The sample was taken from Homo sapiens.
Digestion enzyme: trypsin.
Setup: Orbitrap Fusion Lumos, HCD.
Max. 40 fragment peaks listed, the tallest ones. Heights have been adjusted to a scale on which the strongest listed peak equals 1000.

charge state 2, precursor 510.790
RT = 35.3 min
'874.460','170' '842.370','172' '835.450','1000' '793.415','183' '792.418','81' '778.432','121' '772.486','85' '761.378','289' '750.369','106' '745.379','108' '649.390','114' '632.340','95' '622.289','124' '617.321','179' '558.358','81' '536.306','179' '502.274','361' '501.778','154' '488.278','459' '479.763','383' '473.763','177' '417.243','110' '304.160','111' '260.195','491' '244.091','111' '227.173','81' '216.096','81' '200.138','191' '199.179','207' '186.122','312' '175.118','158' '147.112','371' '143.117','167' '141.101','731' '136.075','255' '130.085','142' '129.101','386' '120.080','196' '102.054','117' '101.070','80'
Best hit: (cam)-KGEIFELK (confidence 50%); or K(cam)GEIFELK (confidence 35%)
Measured neutral mass: 1019.565 Da
Peak assignments (top candidate): Imm-E at 102.054, Imm-F at 120.080, y(1)-H2O at 129.101, y(1)-NH3 at 130.085, y(1) at 147.112, b(1) at 186.122, y(2) at 260.195, precursor-H2O++ at 501.778, precursor-NH3++ at 502.274, y(4) at 536.306, b(5) at 632.340, y(5) at 649.390, b(6) at 761.378, y(6) at 778.432, y(7) at 835.450, b(7) at 874.460